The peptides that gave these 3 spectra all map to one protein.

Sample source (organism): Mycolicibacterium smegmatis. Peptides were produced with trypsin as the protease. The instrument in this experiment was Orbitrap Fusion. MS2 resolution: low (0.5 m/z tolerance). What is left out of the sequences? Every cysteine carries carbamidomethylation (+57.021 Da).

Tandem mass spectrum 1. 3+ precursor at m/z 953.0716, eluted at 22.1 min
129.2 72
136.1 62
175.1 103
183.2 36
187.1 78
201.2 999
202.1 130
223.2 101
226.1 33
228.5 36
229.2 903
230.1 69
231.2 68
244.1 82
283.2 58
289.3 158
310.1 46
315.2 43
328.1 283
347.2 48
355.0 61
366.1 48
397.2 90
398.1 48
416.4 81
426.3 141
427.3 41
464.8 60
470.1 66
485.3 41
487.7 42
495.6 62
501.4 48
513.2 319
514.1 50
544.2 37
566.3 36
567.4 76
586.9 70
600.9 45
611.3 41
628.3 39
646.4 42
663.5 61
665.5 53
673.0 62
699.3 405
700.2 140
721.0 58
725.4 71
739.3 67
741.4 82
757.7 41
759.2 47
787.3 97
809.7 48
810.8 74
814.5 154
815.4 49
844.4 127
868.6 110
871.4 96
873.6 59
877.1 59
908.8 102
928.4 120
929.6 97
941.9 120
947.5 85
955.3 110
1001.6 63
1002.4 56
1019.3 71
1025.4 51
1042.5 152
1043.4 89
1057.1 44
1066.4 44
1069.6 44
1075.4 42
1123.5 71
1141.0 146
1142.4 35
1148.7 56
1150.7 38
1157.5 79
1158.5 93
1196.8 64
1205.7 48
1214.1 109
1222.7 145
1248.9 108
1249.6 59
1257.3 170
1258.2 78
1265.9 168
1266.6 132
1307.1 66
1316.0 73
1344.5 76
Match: DLVSYNEKHNEANGEDNNDGESHNR (secure, 99%)
Identified fragments:
- 136.1: imm(Y)
- 175.1: y1
- 201.2: a2
- 229.2: b2
- 289.3: y2
- 328.1: b3
- 397.2: b4-H2O
- 426.3: y3
- 427.3: y3 isotope
- 513.2: y4
- 514.1: y4 isotope
- 600.9: b10^2+
- 699.3: y6
- 700.2: y6 isotope
- 814.5: y7
- 815.4: y7 isotope
- 844.4: y22^3+
- 908.8: b16^2+ or y24-H2O^3+
- 928.4: y8
- 955.3: y17^2+
- 1025.4: y9-NH3
- 1042.5: y9
- 1043.4: y9 isotope
- 1157.5: y10
- 1265.9: y22^2+

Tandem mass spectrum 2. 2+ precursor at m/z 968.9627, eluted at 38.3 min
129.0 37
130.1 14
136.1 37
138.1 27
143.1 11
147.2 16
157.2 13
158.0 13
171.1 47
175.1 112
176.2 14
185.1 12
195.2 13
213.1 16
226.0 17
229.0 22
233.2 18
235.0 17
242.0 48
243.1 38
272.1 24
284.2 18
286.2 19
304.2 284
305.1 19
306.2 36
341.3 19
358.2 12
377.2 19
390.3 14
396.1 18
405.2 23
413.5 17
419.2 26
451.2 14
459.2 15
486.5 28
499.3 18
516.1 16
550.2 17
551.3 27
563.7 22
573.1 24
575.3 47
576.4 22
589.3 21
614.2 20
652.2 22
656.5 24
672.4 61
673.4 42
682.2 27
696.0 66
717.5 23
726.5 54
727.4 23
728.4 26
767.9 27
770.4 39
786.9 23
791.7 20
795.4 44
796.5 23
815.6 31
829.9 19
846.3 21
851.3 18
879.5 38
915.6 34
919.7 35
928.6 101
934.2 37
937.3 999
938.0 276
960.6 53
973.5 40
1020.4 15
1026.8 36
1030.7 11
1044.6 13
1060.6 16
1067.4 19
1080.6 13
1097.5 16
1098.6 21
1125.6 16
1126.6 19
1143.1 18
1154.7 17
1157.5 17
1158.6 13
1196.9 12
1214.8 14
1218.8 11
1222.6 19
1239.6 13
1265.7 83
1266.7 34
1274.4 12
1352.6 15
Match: SM(+15.99)AVYLNGQGIPDRDER (secure, 99%)
Identified fragments:
- 136.1: imm(Y)
- 175.1: y1
- 304.2: y2
- 306.2: b3
- 405.2: b4
- 419.2: y3
- 575.3: y4
- 576.4: y4 isotope
- 672.4: y5-H2O
- 770.4: y6-NH3
- 795.4: b7
- 796.5: b7 isotope

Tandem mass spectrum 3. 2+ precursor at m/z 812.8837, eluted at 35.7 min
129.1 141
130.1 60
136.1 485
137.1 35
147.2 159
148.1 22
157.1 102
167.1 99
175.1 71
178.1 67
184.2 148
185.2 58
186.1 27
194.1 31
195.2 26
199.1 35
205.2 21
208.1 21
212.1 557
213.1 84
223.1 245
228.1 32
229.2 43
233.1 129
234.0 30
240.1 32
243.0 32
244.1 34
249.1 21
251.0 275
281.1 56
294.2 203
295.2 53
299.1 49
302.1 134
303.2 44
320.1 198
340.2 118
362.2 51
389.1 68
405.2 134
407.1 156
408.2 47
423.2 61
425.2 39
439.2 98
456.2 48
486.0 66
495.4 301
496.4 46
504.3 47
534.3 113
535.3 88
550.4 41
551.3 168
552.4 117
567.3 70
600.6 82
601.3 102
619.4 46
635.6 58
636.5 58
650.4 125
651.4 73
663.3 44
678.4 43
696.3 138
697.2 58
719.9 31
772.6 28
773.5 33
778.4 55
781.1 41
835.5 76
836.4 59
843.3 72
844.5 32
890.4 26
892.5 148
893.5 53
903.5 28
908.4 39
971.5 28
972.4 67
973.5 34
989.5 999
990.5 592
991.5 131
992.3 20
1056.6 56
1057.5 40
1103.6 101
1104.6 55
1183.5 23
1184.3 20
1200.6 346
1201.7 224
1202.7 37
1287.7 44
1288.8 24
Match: YSSSPNPGGQVQEFK (secure, 99%)
Identified fragments:
- 129.1: y1-H2O
- 147.2: y1
- 223.1: a2
- 233.1: b2-H2O
- 251.0: b2
- 294.2: y2
- 320.1: b3-H2O
- 405.2: y3-H2O
- 407.1: b4-H2O
- 423.2: y3
- 425.2: b4
- 495.4: y9^2+
- 534.3: y4-NH3
- 551.3: y4
- 619.4: b6-NH3
- 650.4: y5
- 778.4: y6
- 835.5: y7
- 892.5: y8
- 893.5: y8 isotope
- 971.5: y9-H2O
- 989.5: y9
- 990.5: y9 isotope
- 1103.6: y10
- 1104.6: y10 isotope
- 1200.6: y11
- 1201.7: y11 isotope
- 1287.7: y12
- 1288.8: y12 isotope

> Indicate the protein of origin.
Glycogen debranching enzyme GlgX (glgX, I7GFV2).

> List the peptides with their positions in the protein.
YSSSPNPGGQVQEFK (240-254), DLVSYNEKHNEANGEDNNDGESHNR (461-485), SMAVYLNGQGIPDRDER (620-636).

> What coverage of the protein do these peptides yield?
Coverage 8% (57/705 residues).